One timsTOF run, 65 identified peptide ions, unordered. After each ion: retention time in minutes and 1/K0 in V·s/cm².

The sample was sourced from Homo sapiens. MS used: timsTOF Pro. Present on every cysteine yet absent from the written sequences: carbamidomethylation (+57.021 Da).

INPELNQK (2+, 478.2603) RT 22.9 min; 1/K0 = 0.840
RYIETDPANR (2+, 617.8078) RT 21.8 min; 1/K0 = 0.911
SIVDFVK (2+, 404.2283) RT 52.4 min; 1/K0 = 0.765
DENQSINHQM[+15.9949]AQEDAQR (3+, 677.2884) RT 19.7 min; 1/K0 = 0.837
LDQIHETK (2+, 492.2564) RT 11.8 min; 1/K0 = 0.847
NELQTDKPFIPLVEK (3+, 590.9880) RT 61.5 min; 1/K0 = 0.877
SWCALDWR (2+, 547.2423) RT 61.2 min; 1/K0 = 0.857
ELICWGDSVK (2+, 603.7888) RT 56.1 min; 1/K0 = 0.919
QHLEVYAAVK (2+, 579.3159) RT 32.1 min; 1/K0 = 0.945
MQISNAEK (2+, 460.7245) RT 20.0 min; 1/K0 = 0.807
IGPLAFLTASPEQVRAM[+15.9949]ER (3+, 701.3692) RT 83.4 min; 1/K0 = 0.894
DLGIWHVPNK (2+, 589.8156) RT 54.6 min; 1/K0 = 0.919
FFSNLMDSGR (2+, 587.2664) RT 55.8 min; 1/K0 = 0.884
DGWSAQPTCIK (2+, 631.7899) RT 42.1 min; 1/K0 = 0.925
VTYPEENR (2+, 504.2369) RT 19.4 min; 1/K0 = 0.845
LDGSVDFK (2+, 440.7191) RT 35.2 min; 1/K0 = 0.773
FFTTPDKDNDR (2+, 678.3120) RT 28.7 min; 1/K0 = 0.969
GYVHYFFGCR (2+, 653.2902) RT 48.5 min; 1/K0 = 0.956
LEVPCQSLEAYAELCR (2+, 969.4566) RT 73.1 min; 1/K0 = 1.129
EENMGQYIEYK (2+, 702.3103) RT 46.7 min; 1/K0 = 0.985
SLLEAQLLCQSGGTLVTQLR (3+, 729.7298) RT 86.9 min; 1/K0 = 0.997
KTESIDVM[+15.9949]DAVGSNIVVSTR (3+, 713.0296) RT 56.3 min; 1/K0 = 0.977
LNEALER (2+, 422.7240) RT 22.8 min; 1/K0 = 0.770
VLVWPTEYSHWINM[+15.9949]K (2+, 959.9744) RT 74.0 min; 1/K0 = 1.210
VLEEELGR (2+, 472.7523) RT 34.8 min; 1/K0 = 0.827
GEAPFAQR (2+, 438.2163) RT 23.4 min; 1/K0 = 0.799
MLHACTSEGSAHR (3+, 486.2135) RT 13.4 min; 1/K0 = 0.813
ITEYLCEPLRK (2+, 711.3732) RT 42.8 min; 1/K0 = 1.007
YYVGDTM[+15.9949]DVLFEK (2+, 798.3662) RT 63.0 min; 1/K0 = 1.057
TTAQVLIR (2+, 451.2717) RT 32.6 min; 1/K0 = 0.810
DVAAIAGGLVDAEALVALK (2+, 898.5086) RT 103.6 min; 1/K0 = 1.209
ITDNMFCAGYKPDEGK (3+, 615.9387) RT 44.6 min; 1/K0 = 0.910
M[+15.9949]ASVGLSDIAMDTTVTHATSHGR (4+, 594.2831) RT 50.1 min; 1/K0 = 0.850
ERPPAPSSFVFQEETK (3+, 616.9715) RT 50.2 min; 1/K0 = 0.822
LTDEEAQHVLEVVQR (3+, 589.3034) RT 57.4 min; 1/K0 = 0.867
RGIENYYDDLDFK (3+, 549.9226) RT 58.9 min; 1/K0 = 0.796
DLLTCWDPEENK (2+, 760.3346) RT 68.9 min; 1/K0 = 1.017
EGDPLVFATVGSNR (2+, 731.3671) RT 61.4 min; 1/K0 = 1.016
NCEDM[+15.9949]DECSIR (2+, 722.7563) RT 22.0 min; 1/K0 = 0.962
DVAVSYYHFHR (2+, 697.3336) RT 38.2 min; 1/K0 = 1.010
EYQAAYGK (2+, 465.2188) RT 17.7 min; 1/K0 = 0.817
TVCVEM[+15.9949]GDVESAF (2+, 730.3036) RT 61.7 min; 1/K0 = 0.994
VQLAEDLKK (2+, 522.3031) RT 27.4 min; 1/K0 = 0.879
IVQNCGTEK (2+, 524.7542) RT 3.9 min; 1/K0 = 0.847
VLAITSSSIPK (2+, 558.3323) RT 48.7 min; 1/K0 = 0.914
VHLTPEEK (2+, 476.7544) RT 16.9 min; 1/K0 = 0.860
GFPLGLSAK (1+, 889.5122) RT 94.2 min; 1/K0 = 1.149
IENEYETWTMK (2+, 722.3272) RT 51.2 min; 1/K0 = 1.011
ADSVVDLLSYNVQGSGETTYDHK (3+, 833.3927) RT 70.7 min; 1/K0 = 1.017
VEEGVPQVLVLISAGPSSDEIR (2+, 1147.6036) RT 94.0 min; 1/K0 = 1.254
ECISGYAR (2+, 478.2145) RT 24.5 min; 1/K0 = 0.828
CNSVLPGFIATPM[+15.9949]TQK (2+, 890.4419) RT 65.2 min; 1/K0 = 1.112
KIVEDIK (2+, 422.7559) RT 29.9 min; 1/K0 = 0.803
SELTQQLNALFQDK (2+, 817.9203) RT 80.6 min; 1/K0 = 1.068
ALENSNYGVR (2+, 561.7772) RT 27.6 min; 1/K0 = 0.881
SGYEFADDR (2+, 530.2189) RT 31.5 min; 1/K0 = 0.866
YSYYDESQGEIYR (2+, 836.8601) RT 46.1 min; 1/K0 = 1.050
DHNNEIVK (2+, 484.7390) RT 3.9 min; 1/K0 = 0.830
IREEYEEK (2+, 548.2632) RT 12.8 min; 1/K0 = 0.895
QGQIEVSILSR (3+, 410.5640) RT 53.3 min; 1/K0 = 0.817
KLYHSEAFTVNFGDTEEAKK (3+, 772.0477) RT 42.7 min; 1/K0 = 1.025
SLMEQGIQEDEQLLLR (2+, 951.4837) RT 82.4 min; 1/K0 = 1.149
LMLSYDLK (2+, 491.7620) RT 46.5 min; 1/K0 = 0.845
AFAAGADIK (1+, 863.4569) RT 31.2 min; 1/K0 = 1.196
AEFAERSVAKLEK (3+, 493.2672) RT 29.5 min; 1/K0 = 0.798